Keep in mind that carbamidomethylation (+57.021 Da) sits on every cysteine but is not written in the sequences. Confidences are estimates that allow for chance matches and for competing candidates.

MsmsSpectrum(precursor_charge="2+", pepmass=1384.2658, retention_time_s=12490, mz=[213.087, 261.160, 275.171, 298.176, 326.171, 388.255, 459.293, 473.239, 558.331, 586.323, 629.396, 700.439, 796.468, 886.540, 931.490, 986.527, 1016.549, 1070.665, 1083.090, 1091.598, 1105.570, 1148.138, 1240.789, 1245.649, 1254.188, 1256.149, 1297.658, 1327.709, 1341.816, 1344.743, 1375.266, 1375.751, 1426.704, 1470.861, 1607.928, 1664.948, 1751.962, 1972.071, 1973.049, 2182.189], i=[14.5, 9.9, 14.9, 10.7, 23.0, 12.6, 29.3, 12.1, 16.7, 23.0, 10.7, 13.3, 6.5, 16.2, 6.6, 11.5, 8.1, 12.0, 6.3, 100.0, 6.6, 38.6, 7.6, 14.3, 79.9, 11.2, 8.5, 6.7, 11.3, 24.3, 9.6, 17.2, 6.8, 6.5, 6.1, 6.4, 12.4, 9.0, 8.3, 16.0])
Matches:
1) LFPDIPIGYSGHETGIAISVAAVALGAK 0.99
Modifications: none | Formula: C128H203N31O37 | Theoretical neutral mass: 2766.4956 Da | Protein match: N-acetylneuraminate-9-phosphate synthase (NANS, Q9NR45) | Location: 206-233 | Protein's organism: Homo sapiens | Precursor neutral mass: 2766.517 Da | Order taken from the database: P3-D4, P6-I7, G8-Y9, T14-I16, A17-I18, S19-V20, G26-K28
Peak labels: 1091.598 = y23²⁺; 1254.188 = y26²⁺; 1148.138 = y24²⁺; 459.293 = y5; 326.171 = internal PDI; 586.323 = b5; 1375.751 = p-NH3²⁺; 558.331 = a5; 886.540 = y10; 2182.189 = y23; 275.171 = y3; 213.087 = internal PD; 1245.649 = y26-NH3²⁺; 700.439 = y8; 388.255 = y4; 1751.962 = y19; 473.239 = b4; 1070.665 = y12; 986.527 = y21²⁺; 1341.816 = y15; 629.396 = y7; 261.160 = b2; 1375.266 = p-H2O²⁺; 1972.071 = y21; 1297.658 = b12; 1016.549 = b9; 1426.704 = b13; 1327.709 = y27²⁺; 1105.570 = b22²⁺; 1470.861 = y16; 796.468 = b7; 1664.948 = y18; 1083.090 = y23-NH3²⁺; 1607.928 = y17

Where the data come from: The biological source of the sample is Homo sapiens. Sample details: material: FFPE prostate tissue; extract: whole cell protein extract; method: super-SILAC spike-in, SAX fractionation, Q Exactive. Digest: trypsin. The data were collected using HCD fragmentation.